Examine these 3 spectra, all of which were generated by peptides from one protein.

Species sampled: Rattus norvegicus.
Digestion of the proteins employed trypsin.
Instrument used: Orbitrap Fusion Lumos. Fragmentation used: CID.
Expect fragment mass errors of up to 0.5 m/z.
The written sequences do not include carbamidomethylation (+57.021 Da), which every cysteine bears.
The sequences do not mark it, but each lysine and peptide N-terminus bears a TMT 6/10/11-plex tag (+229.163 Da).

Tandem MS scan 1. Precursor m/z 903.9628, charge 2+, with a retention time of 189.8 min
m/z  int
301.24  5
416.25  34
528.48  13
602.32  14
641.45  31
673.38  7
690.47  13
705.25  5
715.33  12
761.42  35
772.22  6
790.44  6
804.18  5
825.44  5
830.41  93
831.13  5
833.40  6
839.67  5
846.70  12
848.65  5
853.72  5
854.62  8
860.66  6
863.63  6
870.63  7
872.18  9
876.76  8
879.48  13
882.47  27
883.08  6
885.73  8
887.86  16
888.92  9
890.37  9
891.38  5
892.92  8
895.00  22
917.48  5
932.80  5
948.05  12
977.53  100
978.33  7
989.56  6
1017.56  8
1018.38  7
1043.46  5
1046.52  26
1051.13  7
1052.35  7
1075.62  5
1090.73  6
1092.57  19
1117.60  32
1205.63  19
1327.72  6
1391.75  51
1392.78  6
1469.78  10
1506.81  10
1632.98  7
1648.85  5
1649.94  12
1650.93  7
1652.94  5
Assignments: y6 690.47, y7 761.42, y8 890.37, y9 977.53, y10 1092.57, y11 1205.63, y12 1391.75, y13 1506.81, b1 301.24, b2 416.25, b3 602.32, b4 715.33, b5 830.41, b6 917.48, b7 1046.52, b8 1117.60, b10 1327.72, b12 1469.78, b13 1632.98, y6-NH3 673.38, y10-NH3 1075.62, p-H2O^2 895.00, y8 M+1 891.38, y9 M+1 978.33, y12 M+1 1392.78
Best match: ADWLDSEAPLAAYR
ID confidence: 0.99
Other contenders: -

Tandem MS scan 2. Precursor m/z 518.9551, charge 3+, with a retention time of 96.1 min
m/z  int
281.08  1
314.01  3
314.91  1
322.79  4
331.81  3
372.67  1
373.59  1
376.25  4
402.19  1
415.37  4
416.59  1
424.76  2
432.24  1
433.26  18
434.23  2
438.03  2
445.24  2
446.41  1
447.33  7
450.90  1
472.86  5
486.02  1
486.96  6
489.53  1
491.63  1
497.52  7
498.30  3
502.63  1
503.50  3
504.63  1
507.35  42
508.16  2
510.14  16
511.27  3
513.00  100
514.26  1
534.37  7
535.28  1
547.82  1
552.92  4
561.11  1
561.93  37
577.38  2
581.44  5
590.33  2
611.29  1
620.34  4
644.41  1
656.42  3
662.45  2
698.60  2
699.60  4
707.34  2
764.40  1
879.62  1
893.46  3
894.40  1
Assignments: y1 376.25, y2 433.26, y3 534.37, y4 662.45, y4^2 331.81, b3 507.35, b4 620.34, b7 893.46, b7^2 447.33, b9^2 561.93, b10^2 590.33, y2-H2O 415.37, b9-H2O^2 552.92, p-H2O^3 513.00, y2 M+1 434.23, b3 M+1 508.16, y3 M+1 535.28, b7 M+1 894.40
Best match: GGYISGEQTGK
ID confidence: 0.99
Other contenders: -

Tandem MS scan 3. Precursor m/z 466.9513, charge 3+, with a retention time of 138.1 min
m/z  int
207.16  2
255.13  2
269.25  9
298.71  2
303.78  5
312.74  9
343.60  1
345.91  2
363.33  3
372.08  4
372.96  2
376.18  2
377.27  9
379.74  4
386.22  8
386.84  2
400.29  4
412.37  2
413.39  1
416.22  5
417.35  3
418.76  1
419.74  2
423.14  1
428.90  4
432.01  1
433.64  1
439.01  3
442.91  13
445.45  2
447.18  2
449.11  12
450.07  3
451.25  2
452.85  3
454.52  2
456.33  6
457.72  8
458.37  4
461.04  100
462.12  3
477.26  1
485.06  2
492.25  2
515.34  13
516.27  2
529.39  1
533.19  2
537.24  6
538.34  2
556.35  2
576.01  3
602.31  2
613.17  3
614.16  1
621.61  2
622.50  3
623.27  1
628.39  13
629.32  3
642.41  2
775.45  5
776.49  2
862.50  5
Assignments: y3 416.22, y4 515.34, y5 628.39, y6 775.45, y7 862.50, b2 400.29, b3 537.24, b3^2 269.25, b4^2 312.74, b5^2 386.22, b6^2 442.91, b7^2 492.25, b8^2 556.35, b5-H2O^2 377.27, p-H2O^3 461.04, y4 M+1 516.27, b3 M+1 538.34, y5 M+1 629.32, y6 M+1 776.49
Best match: GLHSFLVQIR
ID confidence: 0.99
Other contenders: -

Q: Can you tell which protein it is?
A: Peroxisomal acyl-coenzyme A oxidase 3 (Acox3, Q63448).

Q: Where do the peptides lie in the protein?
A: GLHSFLVQIR (222-231), ADWLDSEAPLAAYR (506-519), GGYISGEQTGK (610-620).

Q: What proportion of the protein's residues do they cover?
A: 35 of 700 residues covered (5%).